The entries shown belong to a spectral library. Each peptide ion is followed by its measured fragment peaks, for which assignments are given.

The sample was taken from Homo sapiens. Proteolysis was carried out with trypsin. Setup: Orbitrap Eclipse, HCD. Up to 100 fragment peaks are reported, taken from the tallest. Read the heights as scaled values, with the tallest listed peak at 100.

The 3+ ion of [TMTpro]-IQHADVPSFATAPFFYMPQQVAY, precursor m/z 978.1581
110.071	8	imm(H)
115.086	6	?
120.080	14	imm(F)
136.075	10	imm(Y)
167.081	3	int PS-H2O
169.096	4	int AP
175.118	3	?
181.609	31	?
182.080	6	y1
182.128	3	?
183.112	4	?
185.091	6	int PS
198.123	8	int PQ-CO
200.138	6	int QV-CO
217.133	22	int PF-CO
226.118	50	int PQ
228.133	8	int QV
230.169	3	?
239.113	4	?
240.097	6	?
243.144	14	?
245.127	37	int PF
253.117	5	y2
257.124	8	int QQ
267.148	3	?
283.143	5	int FY-CO
302.149	4	?
304.164	3	?
305.214	6	intact tag
311.138	3	int FY
314.149	8	int PSF-H2O
324.129	3	int HAD
332.159	7	int PSF
337.149	7	?
339.165	4	?
342.210	19	b3^2
354.176	57	int PQQ
364.201	6	?
377.729	13	b4^2
390.302	3	a1
392.195	24	int PFF
403.197	6	int PSFA
408.222	3	?
418.297	18	b1
425.249	6	?
434.741	5	?
435.242	100	b5^2
436.217	4	?
451.318	6	?
453.244	16	int PQQV
468.223	4	?
470.779	23	?
475.770	3	b6-H2O^2
484.776	46	b6^2
485.217	4	int MPQQ
486.233	15	?
496.285	3	?
509.274	3	?
524.281	5	int PQQVA
527.264	11	?
533.302	11	b7^2
546.355	26	b2
555.258	10	int PFFY
557.270	6	?
562.821	3	?
567.813	15	b8-H2O^2
575.280	4	int PSFATA
576.818	12	b8^2
610.300	3	?
627.349	6	?
636.354	9	?
637.397	3	?
641.347	17	b9-H2O^2
650.352	10	b9^2
655.419	4	a3
676.866	3	b10-H2O^2
683.413	15	b3
685.871	19	b10^2
686.297	3	int PFFYM
705.354	4	y6
718.384	3	?
726.889	3	?
727.389	45	b11-H2O^2
736.395	8	b11^2
748.910	3	?
754.450	13	b4
762.907	18	b12-H2O^2
763.409	19	b12-H2O^2 M+1
771.912	8	b12^2
820.437	3	b13^2
868.475	3	?
869.477	61	b5
940.549	10	a6
967.543	3	?
968.544	64	b6
1299.701	3	b9
1370.727	5	b10
1453.770	4	b11-H2O
1524.808	4	b12-H2O
1542.817	7	b12
Conf.: 99%